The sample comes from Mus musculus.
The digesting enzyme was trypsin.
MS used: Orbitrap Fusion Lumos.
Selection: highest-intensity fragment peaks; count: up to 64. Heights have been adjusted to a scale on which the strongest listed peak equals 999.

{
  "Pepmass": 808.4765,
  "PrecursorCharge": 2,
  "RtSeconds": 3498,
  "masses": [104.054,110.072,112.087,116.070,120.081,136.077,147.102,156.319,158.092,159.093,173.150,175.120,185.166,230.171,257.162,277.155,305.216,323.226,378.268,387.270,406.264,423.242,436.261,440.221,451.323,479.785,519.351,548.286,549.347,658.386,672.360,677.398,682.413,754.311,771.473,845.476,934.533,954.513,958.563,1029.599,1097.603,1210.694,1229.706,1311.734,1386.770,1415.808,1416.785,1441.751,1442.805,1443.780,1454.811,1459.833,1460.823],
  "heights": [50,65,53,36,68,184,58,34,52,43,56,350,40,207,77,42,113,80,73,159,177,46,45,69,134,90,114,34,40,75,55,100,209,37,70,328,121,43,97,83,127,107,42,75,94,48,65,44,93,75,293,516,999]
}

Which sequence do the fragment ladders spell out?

From precursor m/z 808.4765 and charge 2+, the neutral mass comes to 1614.938 Da.

y series, read from the C-terminus, starting from water plus a proton (19.018):
y1 175.120: +156.102 = R
y3 387.270: +212.150 = a gap that could be L/I + V
y ion 658.386: +271.116 = a gap that could be D + R
y ion 771.473: +113.087 = L/I
y ion 934.533: +163.060 = Y
y ion 1097.603: +163.070 = Y
y ion 1210.694: +113.091 = L/I
End of the y ladder to MH+: 405.25 = T with the terminal +304.21

Reading the b ions from the N-terminus, with a proton (1.007) as the start:
b1 406.264: +405.257 = T with the terminal +304.21
b2 519.351: +113.087 = L/I
b3 682.413: +163.062 = Y
b4 845.476: +163.063 = Y
b5 958.563: +113.087 = L/I
b6 1029.599: +71.036 = A

Joining the ladders at b 1029.599 and y 387.270: 200.08 = a gap that could be A + E

That gives (tmtpro)-TLYYLA(200.08 Da)(212.150 Da)R; these steps do not settle the rest. Read L as L or I.

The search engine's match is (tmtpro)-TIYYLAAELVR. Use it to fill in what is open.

- AE: calculated 200.080, observed 200.08
- LV: calculated 212.152, observed 212.150
Its calculated mass is 1614.931 Da, and the precursor gives 1614.938.

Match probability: 0.99
Ion assignments: y1+ = 175.120 | y3+ = 387.270 | y6+ = 658.386 | y7+ = 771.473 | y8+ = 934.533 | y9+ = 1097.603 | y10+ = 1210.694 | b1+ = 406.264 | b2+ = 519.351 | b3+ = 682.413 | b4+ = 845.476 | b5+ = 958.563 | b6+ = 1029.599 | y1-NH3+ = 158.092 | y2-NH3+ = 257.162 | a1+ = 378.268 | internal IYY = 440.221 | imm. R-NH3 = 112.087 | imm. Y = 136.077 | whole tag = 305.216